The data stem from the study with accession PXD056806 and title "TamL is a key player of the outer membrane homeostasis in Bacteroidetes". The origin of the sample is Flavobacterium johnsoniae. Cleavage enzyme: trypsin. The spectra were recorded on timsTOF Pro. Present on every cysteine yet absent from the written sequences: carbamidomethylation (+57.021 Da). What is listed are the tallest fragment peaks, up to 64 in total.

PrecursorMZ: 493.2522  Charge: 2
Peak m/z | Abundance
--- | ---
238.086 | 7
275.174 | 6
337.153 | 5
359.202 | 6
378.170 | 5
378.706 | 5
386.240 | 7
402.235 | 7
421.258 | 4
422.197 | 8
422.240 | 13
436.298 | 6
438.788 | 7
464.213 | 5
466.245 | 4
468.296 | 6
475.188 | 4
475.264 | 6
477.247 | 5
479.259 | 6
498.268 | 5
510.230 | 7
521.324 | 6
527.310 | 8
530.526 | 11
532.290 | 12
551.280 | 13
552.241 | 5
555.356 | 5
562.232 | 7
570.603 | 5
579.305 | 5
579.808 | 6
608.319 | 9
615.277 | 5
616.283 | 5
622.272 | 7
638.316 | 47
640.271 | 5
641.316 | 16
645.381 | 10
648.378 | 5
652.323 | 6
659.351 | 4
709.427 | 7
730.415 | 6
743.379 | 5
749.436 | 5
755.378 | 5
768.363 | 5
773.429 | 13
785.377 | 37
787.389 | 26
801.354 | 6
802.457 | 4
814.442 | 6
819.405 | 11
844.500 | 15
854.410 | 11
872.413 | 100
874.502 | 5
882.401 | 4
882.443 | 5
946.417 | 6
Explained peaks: 275.174 [y2], 422.240 [y3], 551.280 [y4], 638.316 [y5], 768.363 [y6-NH3], 785.377 [y6], 854.410 [y7-H2O], 872.413 [y7]
Candidate: LSFSEFQK 99%
Calculated monoisotopic mass: 984.4916 Da
Cleavages seen: 6 of 7
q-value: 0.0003
Protein: UDP-glucose/GDP-mannose dehydrogenase (Fjoh_0356, A5FN34)
Residues: 402-409
Organism: Flavobacterium johnsoniae
Observed mass: 984.490 Da
Order not shown by the fragments: Q7-K8